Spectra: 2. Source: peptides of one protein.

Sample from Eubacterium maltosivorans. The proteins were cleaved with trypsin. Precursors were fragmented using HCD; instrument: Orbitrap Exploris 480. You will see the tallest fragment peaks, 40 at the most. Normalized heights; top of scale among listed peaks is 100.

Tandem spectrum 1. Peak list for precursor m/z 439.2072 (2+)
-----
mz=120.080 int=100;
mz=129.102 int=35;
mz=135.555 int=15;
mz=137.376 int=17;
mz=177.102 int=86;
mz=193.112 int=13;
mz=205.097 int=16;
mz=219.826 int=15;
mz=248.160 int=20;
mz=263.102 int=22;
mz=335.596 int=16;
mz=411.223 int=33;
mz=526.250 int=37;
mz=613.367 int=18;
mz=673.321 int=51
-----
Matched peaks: 248.160 [y2 +TK], 411.223 [y3 +Y], 526.250 [y4 +D], 673.321 [y5 +F], 205.097 [b2 +GF], 129.102 [y1-H2O], 177.102 [a2], 263.102 [internal FD], 120.080 [imm. F]
Peptide matches: {"GFFDYTK": 0.99}

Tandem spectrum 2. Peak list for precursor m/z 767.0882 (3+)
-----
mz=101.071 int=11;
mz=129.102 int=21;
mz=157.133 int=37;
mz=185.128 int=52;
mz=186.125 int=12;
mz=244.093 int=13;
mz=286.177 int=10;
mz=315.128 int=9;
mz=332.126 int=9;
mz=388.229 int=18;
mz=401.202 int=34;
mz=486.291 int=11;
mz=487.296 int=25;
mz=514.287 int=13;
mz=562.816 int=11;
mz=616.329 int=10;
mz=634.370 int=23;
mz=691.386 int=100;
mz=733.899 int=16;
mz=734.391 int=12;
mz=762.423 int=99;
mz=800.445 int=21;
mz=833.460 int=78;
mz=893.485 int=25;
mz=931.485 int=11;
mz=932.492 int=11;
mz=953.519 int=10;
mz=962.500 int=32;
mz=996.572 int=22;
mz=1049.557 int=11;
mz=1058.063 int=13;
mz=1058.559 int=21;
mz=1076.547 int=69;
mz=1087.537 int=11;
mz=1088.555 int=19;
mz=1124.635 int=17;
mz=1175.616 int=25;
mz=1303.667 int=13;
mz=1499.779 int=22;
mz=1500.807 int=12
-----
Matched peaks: 388.229 [y3 +VNR], 487.296 [y4 +V], 634.370 [y5 +F], 691.386 [y6 +G], 762.423 [y7 +A], 833.460 [y8 +A], 962.500 [y9 +E], 1076.547 [y10 +N], 1175.616 [y11 +V], 1303.667 [y12 +Q], 1499.779 [y14 +PV], 893.485 [y17^2 +GKT], 1058.063 [y20^2 +TDI], 185.128 [b2 +IA], 286.177 [b3 +T], 401.202 [b4 +D], 514.287 [b5 +I], 800.445 [b8 +GKT], 996.572 [b10 +PV], 1124.635 [b11 +Q], 562.816 [b11^2], 733.899 [b14^2 +VNE], 1049.557 [y20-NH3^2], 157.133 [a2], 486.291 [a5], 186.125 [internal GK], 244.093 [internal NE], 315.128 [internal NEA], 101.071 [imm. Q], 1058.559 [y20^2 M+1]
Peptide matches: {"IATDIGKTPVQVNEAAGFVVNR": 0.99}

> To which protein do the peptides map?
3-hydroxybutyryl-CoA dehydrogenase (CPZ25_015205, A0A4P9CAI7).

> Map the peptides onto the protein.
IATDIGKTPVQVNEAAGFVVNR (165-186), GFFDYTK (273-279).

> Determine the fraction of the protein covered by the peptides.
29 of 279 residues covered (10%).